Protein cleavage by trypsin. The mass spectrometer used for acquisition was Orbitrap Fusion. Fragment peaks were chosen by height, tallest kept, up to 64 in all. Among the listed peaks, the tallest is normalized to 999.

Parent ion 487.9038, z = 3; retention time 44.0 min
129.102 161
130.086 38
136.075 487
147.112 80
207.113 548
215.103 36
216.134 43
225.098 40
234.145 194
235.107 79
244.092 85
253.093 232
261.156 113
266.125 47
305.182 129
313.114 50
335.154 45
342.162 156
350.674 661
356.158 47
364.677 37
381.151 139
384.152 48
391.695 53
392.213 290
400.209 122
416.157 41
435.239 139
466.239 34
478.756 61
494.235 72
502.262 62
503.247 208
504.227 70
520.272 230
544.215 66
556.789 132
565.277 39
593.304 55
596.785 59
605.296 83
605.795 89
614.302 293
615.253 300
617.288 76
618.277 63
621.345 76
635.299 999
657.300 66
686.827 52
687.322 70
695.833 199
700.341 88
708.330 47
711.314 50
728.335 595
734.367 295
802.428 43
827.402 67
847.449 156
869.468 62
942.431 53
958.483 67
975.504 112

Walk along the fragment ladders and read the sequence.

The neutral mass calculated from the precursor m/z 487.9038 and charge 3+ is 1460.690 Da.

y-ion ladder, read starting at the C-terminus, from H2O plus a proton (19.018):
y1 147.112: +128.094 = K
y2 234.145: +87.033 = S
y3 305.182: +71.037 = A
y4 392.213: +87.031 = S
y5 520.272: +128.059 = Q
y6 635.299: +115.027 = D
y7 734.367: +99.068 = V
y8 847.449: +113.082 = L/I
y9 975.504: +128.055 = Q
Final y -> MH+: 486.19 = a gap that this step does not resolve

b ladder as read from the N-terminus, with a proton (1.007) as the base:
b2 235.107: +234.100 = a gap, perhaps A + Y, or F + S, or H + P
b? 615.253: +380.146 = a gap that this step does not resolve
b? 728.335: +113.082 = L/I
b? 827.402: +99.067 = V
b? 942.431: +115.029 = D

b 235.107 plus y 975.504 differs from the neutral mass plus two protons by 252.09 = a gap, perhaps D + H

Combined: [234.100][252.09]QLVDQSASK. These steps give only the mass of each gap. Each L may be isoleucine.

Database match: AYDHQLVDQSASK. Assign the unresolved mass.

The gap of 234.100 is AY, calculated 234.100.
The gap of 252.09 is DH, calculated 252.086.
Peptide mass: 1460.690 Da (calculated).

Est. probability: 99%
Fragment assignments: 129.10 = y1-H2O, 130.09 = y1-NH3, 136.08 = Y immonium, 147.11 = y1, 207.11 = a2, 215.10 = internal VD, 216.13 = y2-H2O, 225.10 = internal DH-CO, 234.15 = y2, 235.11 = b2, 244.09 = internal DQ, 253.09 = internal DH, 266.13 = internal HQ, 305.18 = y3, 356.16 = b6-NH3 2+, 381.15 = internal DHQ, 392.21 = y4, 416.16 = internal YDH, 494.24 = internal DHQL, 502.26 = y5-H2O, 503.25 = y5-NH3, 520.27 = y5, 544.22 = internal YDHQ, 556.79 = y10 2+, 605.30 = y11-H2O 2+, 605.80 = y11-H2O 2+ isotope, 614.30 = y11 2+, 615.25 = b5, 617.29 = y6-H2O, 618.28 = y6-NH3, 635.30 = y6, 686.83 = y12-H2O 2+, 687.32 = y12-NH3 2+, 695.83 = y12 2+, 700.34 = a6, 711.31 = b6-NH3, 728.34 = b6, 734.37 = y7, 827.40 = b7, 847.45 = y8, 942.43 = b8, 958.48 = y9-NH3, 975.50 = y9